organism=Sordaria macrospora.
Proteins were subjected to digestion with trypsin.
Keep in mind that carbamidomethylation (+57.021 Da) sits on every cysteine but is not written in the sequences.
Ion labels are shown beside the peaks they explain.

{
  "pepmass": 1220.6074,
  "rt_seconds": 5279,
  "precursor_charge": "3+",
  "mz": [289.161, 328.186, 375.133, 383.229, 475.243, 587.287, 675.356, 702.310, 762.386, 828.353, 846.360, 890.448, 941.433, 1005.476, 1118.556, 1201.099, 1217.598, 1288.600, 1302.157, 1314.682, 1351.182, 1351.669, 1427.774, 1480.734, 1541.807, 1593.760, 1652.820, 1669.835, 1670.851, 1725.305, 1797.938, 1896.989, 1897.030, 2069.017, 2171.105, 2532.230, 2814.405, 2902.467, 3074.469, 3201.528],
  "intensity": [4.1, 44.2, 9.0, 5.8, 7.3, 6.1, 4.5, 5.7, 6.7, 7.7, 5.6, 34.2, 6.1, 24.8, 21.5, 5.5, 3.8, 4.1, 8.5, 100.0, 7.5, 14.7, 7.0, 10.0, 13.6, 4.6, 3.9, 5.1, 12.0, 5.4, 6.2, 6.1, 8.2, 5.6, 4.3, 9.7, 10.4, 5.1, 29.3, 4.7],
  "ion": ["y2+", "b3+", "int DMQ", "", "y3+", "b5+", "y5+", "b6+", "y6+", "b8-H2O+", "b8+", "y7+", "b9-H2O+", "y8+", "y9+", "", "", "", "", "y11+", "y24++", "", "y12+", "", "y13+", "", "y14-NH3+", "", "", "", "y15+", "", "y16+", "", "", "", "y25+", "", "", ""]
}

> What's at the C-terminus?
Arginine (R)

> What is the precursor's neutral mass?
Taking the proton mass 1.00728 off the m/z and then multiplying by 3 gives 3658.800 Da.

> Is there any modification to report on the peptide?
No, none.

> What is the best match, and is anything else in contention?
VLDMQDGSIVAMTETGDVKQNLPVIDQSSLWNR
Confidence in the match: secure
Not ruled out: none in contention